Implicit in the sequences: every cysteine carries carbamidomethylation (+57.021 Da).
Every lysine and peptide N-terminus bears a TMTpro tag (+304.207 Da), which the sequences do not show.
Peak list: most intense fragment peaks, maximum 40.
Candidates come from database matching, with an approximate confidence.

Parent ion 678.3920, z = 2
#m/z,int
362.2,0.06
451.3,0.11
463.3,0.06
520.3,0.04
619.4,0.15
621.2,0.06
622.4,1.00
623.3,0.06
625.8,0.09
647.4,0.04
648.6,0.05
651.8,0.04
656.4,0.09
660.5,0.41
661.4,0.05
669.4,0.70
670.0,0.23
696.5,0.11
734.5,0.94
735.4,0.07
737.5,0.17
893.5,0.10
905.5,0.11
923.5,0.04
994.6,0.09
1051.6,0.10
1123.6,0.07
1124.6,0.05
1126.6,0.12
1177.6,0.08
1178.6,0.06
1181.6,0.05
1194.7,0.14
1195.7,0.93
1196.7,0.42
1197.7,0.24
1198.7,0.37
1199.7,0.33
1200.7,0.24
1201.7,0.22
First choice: GTGVDGNK
Reliability: confident, 99%
Next best: -
PTMs: only the fixed ones | Elemental formula: C45[13C]14H100N12[15N]4O19 | Bond coverage: 6 of 7 | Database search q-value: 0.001 | Precursor neutral mass: 1354.769 Da
Ion assignments: 362.2: b1; 451.3: y1; 463.3: b2; 520.3: b3; 619.4: b4; 622.4: y3; 623.3: y3 13C; 669.4: parent-H2O++; 734.5: b5; 735.4: b5 13C; 737.5: y4; 893.5: y6; 905.5: b7; 994.6: y7

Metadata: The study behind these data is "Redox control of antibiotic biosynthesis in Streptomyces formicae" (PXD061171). The sample material stems from Streptomyces formicae. Sample details: material: whole-cell biomass; medium: SFM agar; time: 5 days growth. Digestion: trypsin. How were the spectra acquired? On Orbitrap Eclipse, using CID. MS2 resolution: low (0.5 m/z tolerance).